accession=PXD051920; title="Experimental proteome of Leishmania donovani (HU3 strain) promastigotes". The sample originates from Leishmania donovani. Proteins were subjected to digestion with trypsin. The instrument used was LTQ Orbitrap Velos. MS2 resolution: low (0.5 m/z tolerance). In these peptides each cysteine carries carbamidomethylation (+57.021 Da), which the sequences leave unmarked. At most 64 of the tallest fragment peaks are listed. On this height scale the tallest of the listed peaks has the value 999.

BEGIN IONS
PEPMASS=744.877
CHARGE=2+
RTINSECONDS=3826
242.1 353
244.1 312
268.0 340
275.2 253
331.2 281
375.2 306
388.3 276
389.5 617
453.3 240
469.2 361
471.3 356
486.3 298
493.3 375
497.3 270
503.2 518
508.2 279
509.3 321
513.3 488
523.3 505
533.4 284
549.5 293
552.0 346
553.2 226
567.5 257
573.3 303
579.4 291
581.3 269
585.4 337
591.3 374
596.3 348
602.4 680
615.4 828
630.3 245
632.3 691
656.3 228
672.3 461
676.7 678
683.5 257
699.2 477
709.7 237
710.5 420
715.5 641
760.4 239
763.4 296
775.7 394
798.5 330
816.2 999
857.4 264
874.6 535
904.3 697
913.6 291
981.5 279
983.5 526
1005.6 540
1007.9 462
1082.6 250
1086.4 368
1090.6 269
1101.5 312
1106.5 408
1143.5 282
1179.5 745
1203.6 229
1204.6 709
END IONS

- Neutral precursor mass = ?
  First m/z − 1.00728, then × 2: 1487.739 Da.

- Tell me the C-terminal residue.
  It is lysine (K).

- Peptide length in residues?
  The peptide has 13 residues.

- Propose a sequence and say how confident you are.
  1) EGVPTMNQEDLKK	99%

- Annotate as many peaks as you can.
  y2 275.2
y3 388.3
y4-NH3 486.3
y4 or y8(2+) 503.2
y10(2+) 602.4
b6 615.4
y5 632.3
y6 760.4
b8 857.4
y7 874.6
y8 1005.6
b10 1101.5
y9 1106.5
y10 1203.6

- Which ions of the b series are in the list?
  b6, b8 and b10.

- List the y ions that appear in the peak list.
  y2, y3, y5, y6, y7, y8, y9 and y10.

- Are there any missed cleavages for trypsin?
  Number missed: 1, directly after K12.

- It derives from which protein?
  60S ribosomal protein L10a, putative (CGC20_28030, A0A3S5H732), residues 77 to 89.